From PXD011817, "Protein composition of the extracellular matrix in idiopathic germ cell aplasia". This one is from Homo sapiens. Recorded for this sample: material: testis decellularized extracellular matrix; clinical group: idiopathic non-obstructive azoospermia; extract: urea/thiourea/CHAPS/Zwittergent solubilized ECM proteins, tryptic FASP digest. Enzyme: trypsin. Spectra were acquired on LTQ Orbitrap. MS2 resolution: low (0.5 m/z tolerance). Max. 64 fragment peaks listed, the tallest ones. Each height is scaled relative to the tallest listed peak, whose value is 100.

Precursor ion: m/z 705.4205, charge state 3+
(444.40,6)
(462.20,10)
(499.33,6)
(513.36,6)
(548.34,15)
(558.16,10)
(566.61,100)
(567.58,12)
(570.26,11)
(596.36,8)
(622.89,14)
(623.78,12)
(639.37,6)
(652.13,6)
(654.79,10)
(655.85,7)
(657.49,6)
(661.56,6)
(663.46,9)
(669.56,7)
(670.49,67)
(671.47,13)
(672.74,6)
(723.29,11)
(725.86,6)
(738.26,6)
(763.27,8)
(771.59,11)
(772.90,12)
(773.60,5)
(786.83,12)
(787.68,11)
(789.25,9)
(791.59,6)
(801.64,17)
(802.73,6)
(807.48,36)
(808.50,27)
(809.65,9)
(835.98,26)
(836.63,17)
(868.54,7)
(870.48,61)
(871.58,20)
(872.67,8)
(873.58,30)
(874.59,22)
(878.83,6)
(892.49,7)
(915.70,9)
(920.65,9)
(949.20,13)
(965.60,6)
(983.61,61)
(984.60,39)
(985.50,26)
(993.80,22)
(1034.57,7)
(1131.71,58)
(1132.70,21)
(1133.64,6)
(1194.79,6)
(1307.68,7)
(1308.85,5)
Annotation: y4 444.40; y6 +PE 670.49; y7 +H 807.48; y8 +I 920.65; y9 +N 1034.57; y10 +P 1131.71; y10++ 566.61; y11++ +L 622.89; y15++ 772.90; y18++ +TIA 915.70; y20++ +GV 993.80; b5 499.33; b6 +A 570.26; b7 +S 657.49; b10 +GGV 870.48; b11 +L 983.61; b13 +PN 1194.79; b14 +I 1307.68; b14++ 654.79; b15++ +H 723.29; b17++ +PE 835.98; b18++ +L 892.49; b19++ +L 949.20; b7-H2O 639.37; b16++ or b9 771.59; y6 isotope 671.47; b10 isotope 871.58; y10 isotope 1132.70; b14 isotope 1308.85
Call: KGVTIASGGVLPNIHPELLAK, 99%
Modifications: none
Formula: C96H164N26O27
Error: +6.5 ppm
Matched intensity: 61%
Backbone bonds with an ion: 14 of 20
Protein: Core histone macro-H2A.1 (MACROH2A1, O75367)
Position in protein: 96-116
Taxon: Homo sapiens
Neutral mass: 2113.240 Da
Peptide ends: one end was not made by the enzyme
Order not fixed by the main ion series: G2-V3, T4-I5, G8-V10, P16-E17, A20-K21